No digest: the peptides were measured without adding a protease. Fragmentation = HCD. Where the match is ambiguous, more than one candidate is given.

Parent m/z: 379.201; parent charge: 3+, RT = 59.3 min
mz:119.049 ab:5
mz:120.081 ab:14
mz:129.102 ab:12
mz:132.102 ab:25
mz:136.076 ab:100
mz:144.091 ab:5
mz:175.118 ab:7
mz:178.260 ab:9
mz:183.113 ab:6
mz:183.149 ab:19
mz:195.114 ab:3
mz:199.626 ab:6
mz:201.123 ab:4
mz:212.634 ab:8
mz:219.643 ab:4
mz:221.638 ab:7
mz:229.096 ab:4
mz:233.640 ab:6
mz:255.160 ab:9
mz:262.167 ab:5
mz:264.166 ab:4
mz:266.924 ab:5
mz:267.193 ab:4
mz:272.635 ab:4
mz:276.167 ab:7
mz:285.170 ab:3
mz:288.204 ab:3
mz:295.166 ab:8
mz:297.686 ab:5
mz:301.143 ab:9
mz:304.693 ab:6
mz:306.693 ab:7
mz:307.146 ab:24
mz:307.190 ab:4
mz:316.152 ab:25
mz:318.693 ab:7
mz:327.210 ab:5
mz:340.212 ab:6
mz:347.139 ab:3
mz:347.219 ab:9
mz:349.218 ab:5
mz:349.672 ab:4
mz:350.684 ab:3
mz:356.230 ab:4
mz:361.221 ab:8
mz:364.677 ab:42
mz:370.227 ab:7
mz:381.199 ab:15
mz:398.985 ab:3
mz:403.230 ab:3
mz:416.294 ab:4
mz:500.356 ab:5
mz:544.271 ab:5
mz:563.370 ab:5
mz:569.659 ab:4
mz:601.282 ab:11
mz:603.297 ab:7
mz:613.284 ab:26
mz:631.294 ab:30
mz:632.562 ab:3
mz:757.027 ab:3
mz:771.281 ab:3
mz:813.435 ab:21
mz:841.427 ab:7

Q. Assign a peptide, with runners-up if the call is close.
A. RSHYSPIYL, firm, 99%

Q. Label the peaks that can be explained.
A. 132.102: y1, 136.076: imm Y, 272.635: b4 2+, 295.166: y2, 307.146: b5-H2O 2+, 316.152: b5 2+, 364.677: b6 2+, 381.199: b3, 603.297: a5, 613.284: b5-H2O, 631.294: b5, 813.435: a7, 841.427: b7

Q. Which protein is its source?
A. Squalene synthase (FDFT1, P37268), residues 379 to 387.

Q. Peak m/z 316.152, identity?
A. m/z 316.152 is b5 2+: the first 5 residues (RSHYS), charge 2+.